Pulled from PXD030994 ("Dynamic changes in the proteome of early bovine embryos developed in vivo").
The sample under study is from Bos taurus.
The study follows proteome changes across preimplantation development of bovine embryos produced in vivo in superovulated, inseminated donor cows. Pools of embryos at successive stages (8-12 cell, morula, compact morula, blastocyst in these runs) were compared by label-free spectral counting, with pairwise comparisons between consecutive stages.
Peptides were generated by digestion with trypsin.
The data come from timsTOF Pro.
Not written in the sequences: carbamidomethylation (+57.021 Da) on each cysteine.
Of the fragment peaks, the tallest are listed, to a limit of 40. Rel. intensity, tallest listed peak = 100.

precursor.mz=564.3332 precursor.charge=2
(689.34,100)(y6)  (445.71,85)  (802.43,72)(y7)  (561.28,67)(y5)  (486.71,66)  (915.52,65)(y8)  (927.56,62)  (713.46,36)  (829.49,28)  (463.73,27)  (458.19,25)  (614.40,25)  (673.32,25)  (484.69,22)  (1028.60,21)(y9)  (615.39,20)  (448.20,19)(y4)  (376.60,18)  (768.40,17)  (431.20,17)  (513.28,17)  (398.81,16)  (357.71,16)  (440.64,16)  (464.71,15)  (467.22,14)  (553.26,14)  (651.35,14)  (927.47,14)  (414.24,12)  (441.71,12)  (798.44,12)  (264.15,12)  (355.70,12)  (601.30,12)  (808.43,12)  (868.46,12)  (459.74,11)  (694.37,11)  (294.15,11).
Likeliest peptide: VLLLQLEDGK [99%]
Mods: none; Monoisotopic mass: 1126.6598 Da; Explained intensity: 32%; Source protein: Unconventional myosin-Va (MYO5A, G3MZH3); Position in protein: 37-46; Precursor neutral mass: 1126.652 Da; Order not shown by the fragments: E7-K10